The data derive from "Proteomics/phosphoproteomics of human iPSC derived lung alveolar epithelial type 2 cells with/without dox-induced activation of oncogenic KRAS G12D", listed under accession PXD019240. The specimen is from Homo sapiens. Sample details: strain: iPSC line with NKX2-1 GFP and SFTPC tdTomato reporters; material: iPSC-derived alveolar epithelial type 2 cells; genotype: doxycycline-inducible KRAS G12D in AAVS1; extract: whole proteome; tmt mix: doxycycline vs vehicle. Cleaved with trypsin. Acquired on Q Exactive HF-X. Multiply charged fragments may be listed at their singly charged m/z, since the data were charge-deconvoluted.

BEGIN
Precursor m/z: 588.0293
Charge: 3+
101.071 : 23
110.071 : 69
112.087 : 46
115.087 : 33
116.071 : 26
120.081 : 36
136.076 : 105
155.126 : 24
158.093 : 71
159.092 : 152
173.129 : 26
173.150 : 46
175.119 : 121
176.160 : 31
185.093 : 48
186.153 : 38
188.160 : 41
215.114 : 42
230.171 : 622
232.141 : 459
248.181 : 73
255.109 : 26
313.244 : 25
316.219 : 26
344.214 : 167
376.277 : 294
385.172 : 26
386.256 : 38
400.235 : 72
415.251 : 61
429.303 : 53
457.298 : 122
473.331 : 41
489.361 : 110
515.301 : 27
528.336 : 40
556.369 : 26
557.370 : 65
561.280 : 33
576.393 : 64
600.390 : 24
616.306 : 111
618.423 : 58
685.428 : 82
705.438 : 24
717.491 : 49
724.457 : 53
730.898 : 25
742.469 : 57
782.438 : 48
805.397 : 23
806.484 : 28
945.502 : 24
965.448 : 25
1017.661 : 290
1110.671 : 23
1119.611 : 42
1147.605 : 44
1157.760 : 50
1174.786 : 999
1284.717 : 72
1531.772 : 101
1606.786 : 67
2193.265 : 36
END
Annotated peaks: 230.171 whole tag; 344.214 y4-H2O(2+); 376.277 y1; 489.361 y2; 576.393 y3; 705.438 y4; 724.457 b5-H2O; 742.469 b5; 806.484 y5
Call: K(tmt)PSISITTESLK(tmt)
Match confidence: fair
Lower-ranked matches: (tmt)-KPSISITTESLK(tmt) - speculative
Protein match: Apoptotic chromatin condensation inducer in the nucleus (ACIN1, Q9UKV3)
Taxon: Homo sapiens